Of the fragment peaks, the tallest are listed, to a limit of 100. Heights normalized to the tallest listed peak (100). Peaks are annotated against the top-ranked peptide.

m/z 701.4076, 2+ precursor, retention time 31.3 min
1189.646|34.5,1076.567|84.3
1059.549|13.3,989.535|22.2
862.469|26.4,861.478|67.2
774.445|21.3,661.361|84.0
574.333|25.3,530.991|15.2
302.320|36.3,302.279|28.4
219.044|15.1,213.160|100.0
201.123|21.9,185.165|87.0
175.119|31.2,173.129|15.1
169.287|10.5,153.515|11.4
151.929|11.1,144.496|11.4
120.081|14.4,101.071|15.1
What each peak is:
ion	m/z
b2	213.160
a2	185.165
y11	1076.567
y7	661.361
y9	861.478
y12	1189.646
y1	175.119
y6	574.333
y10	989.535
int IS	201.123
y8	774.445
int IS-28	173.129
Q immonium	101.071
y11-17	1059.549
Plausible peptides:
* LVISQSISGTGALR [0.99]
Modified residues: none
Theoretical neutral mass: 1400.7987 Da
Precursor error: +1.4 ppm
Bond coverage: 8 of 13
Observed mass: 1400.801 Da
Order not shown by the fragments: L1-V2, G9-L13

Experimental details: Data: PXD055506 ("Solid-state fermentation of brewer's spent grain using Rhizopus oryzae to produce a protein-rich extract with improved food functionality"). The study covers Hordeum vulgare and Rhizopus arrhizus. Proteins extracted in iST PreOmics Lyse buffer with focused ultrasonication, digested with the iST PreOmics kit; LC-MS/MS on a Q Exactive HF. Sample conditions: treatment: solid-state fermentation with Rhizopus oryzae; material: brewer's spent grain. The peptides result from digestion with trypsin. The spectra come from Q Exactive HF, and fragmentation was by HCD.